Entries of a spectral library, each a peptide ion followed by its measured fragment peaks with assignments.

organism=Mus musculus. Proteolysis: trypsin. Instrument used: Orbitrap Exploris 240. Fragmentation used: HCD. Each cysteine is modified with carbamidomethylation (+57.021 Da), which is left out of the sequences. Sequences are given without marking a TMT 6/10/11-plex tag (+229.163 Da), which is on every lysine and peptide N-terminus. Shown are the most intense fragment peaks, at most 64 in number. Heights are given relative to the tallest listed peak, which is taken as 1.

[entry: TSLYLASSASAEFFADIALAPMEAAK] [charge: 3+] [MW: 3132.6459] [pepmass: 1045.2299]
110.07;0.121
117.07;0.294
119.09;0.290
120.08;0.405 "imm(F)"
121.07;0.150
121.10;0.191
123.08;0.295
125.06;0.204
133.07;0.185
133.10;0.236
135.08;0.213
136.08;0.130 "imm(Y)"
138.06;0.383
141.09;0.149
143.09;0.159
145.10;0.204
147.08;0.149
147.12;0.124
149.10;0.250
151.08;0.154
153.09;0.102
157.10;0.235
159.08;0.121
159.12;0.172
161.10;0.127
167.11;0.121
168.07;0.126
169.09;0.126
169.10;0.122
171.12;0.108
175.11;0.185
177.09;0.201
179.11;0.107
183.12;0.123
185.13;0.112
193.12;0.161
201.13;0.112
203.11;0.107
204.09;0.209
219.14;0.156
221.12;0.104
230.17;0.312 "tag ion"
245.15;0.109
247.13;0.105
376.28;0.207 "y1"
439.76;0.151
447.31;0.143 "y2"
517.79;0.106
518.35;0.153 "y3"
553.31;0.190
596.83;0.172
632.34;0.167
647.39;0.130 "y4"
694.40;0.209 "b4"
807.48;0.264 "b5"
875.49;1.000 "y6"
878.52;0.325 "b6"
946.53;0.334 "y7"
965.55;0.184 "b7"
1059.61;0.145 "y8"
1123.62;0.173 "b9"
1130.65;0.128 "y9"
1210.66;0.130 "b10"
1410.73;0.158 "b12"
$$$$
Assignment confidence: 99%

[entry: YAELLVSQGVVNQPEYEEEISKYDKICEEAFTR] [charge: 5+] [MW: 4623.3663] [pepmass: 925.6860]
111.02;0.043
117.07;0.040
119.09;0.045
120.08;0.063 "imm(F)"
123.08;0.049
132.08;0.101
133.10;0.047
136.08;0.050 "imm(Y)"
138.06;0.100
149.10;0.056
175.12;0.070 "y1"
186.09;0.058 "internal QG"
204.09;0.077
214.12;0.066 "internal VN"
216.10;0.152 "internal SQ"
226.08;0.062
227.10;0.060 "internal PE"
230.17;0.099 "tag ion"
243.11;0.109 "internal NQ"
256.17;0.041 "internal GVV"
273.12;0.184 "internal SQG"
285.16;0.042 "internal QGV"
342.18;0.051 "internal VNQ"
344.19;0.045
372.19;0.095 "internal VSQG"
376.28;0.047
410.24;0.105
459.78;0.101
494.27;0.057 "y4"
503.29;0.044
593.31;0.290 "b3"
595.84;0.335
691.87;0.181 "y9(2+)"
706.40;0.767 "b4"
791.49;0.044 "a5"
819.48;1.000 "b5"
918.55;0.491 "b6"
923.47;0.077 "y18(3+)"
987.57;0.050 "b7-H2O"
992.83;0.044
998.83;0.620 "y20(3+)"
1005.58;0.121 "b7"
1035.52;0.077
1035.85;0.254
1053.06;0.064 "y13(2+)"
1067.85;0.041
1073.86;0.044
1079.53;0.116 "y22(3+)"
1083.19;0.040
1106.88;0.046
1109.60;0.055 "y14(2+)"
1112.56;0.104 "y23(3+)"
1116.55;0.040
1164.59;0.049 "y25(3+)"
1174.13;0.048 "y15(2+)"
1190.67;0.106 "b9"
1238.65;0.068 "y16(2+)"
1289.73;0.047 "b10"
1303.17;0.062 "y17(2+)"
1382.73;0.064 "y9"
1384.70;0.098 "y18(2+)"
1419.18;0.085
1449.22;0.047 "y19(2+)"
1497.75;0.391 "y10"
$$$$
Assignment confidence: 99%

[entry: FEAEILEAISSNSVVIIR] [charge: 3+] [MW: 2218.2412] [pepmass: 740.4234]
117.07;0.293
119.09;0.269
120.08;0.088 "imm(F)"
121.06;0.173
121.10;0.209
123.08;0.280
125.06;0.252
133.06;0.191
133.10;0.279
135.08;0.186
137.10;0.090
141.07;0.106
141.09;0.145
143.07;0.107
143.09;0.158
145.10;0.190
147.08;0.151
147.12;0.123
149.10;0.286
151.08;0.186
155.09;0.088
157.10;0.218
159.08;0.104
159.12;0.155
161.10;0.128
165.09;0.081
167.11;0.132
169.09;0.122
169.10;0.108
171.12;0.123
173.13;0.091
175.11;0.222
175.12;0.168 "y1"
177.09;0.217
179.11;0.109
183.12;0.141
185.10;0.095
185.13;0.100
187.11;0.087
191.11;0.080
193.12;0.164
195.10;0.109
201.13;0.129
209.13;0.084
219.14;0.137
221.12;0.119
243.13;0.151
245.15;0.107
401.29;0.083 "y3"
410.23;0.096
500.36;0.095 "y4"
577.32;0.091 "b3"
686.46;0.108 "y6"
706.36;0.944 "b4"
791.45;0.087 "a5"
800.50;0.147 "y7"
819.45;1.000 "b5"
887.53;0.286 "y8"
932.53;0.289 "b6"
974.56;0.673 "y9"
1061.57;0.209 "b7"
1087.65;0.206 "y10"
1132.61;0.186 "b8"
1158.69;0.100 "y11"
$$$$
Assignment confidence: 99%